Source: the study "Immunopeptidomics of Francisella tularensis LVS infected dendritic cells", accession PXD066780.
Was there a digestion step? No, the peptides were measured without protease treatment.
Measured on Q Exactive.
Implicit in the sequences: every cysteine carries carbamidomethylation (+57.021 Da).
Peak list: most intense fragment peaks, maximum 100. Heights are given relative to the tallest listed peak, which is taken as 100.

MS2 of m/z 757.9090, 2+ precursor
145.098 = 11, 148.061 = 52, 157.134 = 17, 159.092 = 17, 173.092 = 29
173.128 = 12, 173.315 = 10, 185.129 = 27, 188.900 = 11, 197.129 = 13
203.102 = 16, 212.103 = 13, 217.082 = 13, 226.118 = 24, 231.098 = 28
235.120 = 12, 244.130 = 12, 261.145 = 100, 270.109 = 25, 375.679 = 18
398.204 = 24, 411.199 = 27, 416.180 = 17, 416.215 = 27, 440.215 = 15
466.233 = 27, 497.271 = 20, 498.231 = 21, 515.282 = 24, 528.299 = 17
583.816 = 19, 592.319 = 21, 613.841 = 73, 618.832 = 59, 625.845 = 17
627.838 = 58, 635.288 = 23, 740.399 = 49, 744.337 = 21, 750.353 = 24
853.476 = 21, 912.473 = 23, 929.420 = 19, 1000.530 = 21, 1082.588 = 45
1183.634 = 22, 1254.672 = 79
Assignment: ADKTVKGPDGLTALE - confident, 99%
Mods: none
Calculated mass: 1513.7988 Da
Precursor error: +3.1 ppm
Bond coverage: 7 of 14
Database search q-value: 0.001
Protein: Myotrophin (Mtpn, P62774)
Protein's organism: Mus musculus
Order taken from the database: A1-T4, K6-D9, G10-L11
Identified fragments: 145.098: int TA-CO, 148.061: y(1), 157.134: int AL-CO, 173.092: int TA, 185.129: int AL, 244.130: int DK, 261.145: y(2), 270.109: int GPD, 398.204: b(4)-H2O, 416.215: b(4), 497.271: b(5)-H2O, 515.282: b(5), 528.299: y(5)-H2O, 592.319: b(12)(2+), 618.832: b(13)-H2O(2+), 627.838: b(13)(2+), 912.473: b(9), 1000.530: y(10), 1082.588: b(11), 1183.634: b(12), 1254.672: b(13)